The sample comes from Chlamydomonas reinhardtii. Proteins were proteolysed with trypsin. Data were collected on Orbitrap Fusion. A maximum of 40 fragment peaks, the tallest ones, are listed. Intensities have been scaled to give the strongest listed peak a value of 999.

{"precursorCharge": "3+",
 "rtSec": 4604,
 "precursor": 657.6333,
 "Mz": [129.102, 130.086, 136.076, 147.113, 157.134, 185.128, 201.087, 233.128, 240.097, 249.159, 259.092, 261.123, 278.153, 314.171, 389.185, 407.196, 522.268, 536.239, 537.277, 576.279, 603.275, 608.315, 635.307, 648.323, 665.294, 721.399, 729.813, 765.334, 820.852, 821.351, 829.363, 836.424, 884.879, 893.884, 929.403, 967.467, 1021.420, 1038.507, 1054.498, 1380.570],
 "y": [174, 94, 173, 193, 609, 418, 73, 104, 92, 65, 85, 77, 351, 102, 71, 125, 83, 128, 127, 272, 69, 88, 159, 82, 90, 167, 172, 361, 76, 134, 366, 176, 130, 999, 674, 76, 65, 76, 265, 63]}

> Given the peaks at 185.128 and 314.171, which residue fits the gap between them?
Delta = 129.043; match: glutamate (E) (residue mass 129.043).

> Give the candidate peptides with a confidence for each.
LAEQAERYDEMVEEMK
ID confidence: almost certain

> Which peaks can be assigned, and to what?
y1-H2O+ = 129.10, y1-NH3+ = 130.09, Y immonium = 136.08, y1+ = 147.11, a2+ = 157.13, b2+ = 185.13, internal-AE = 201.09, internal-EE = 259.09, y2+ = 278.15, b3+ = 314.17, y3-H2O+ = 389.19, y3+ = 407.20, y4+ = 536.24, b10++ = 603.28, y5+ = 635.31, y10++ = 665.29, y11++ = 729.81, y12++ = 765.33, y13-NH3++ = 820.85, y13-NH3++ M+1 = 821.35, y13++ = 829.36, y14-H2O++ = 884.88, y14++ = 893.88, y15++ = 929.40

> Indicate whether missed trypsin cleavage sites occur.
Yes; the enzyme missed 1, after R7.

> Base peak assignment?
What appears at m/z 893.884 is y14++, namely the last 14 residues (EQAERYDEMVEEMK), charge 2+.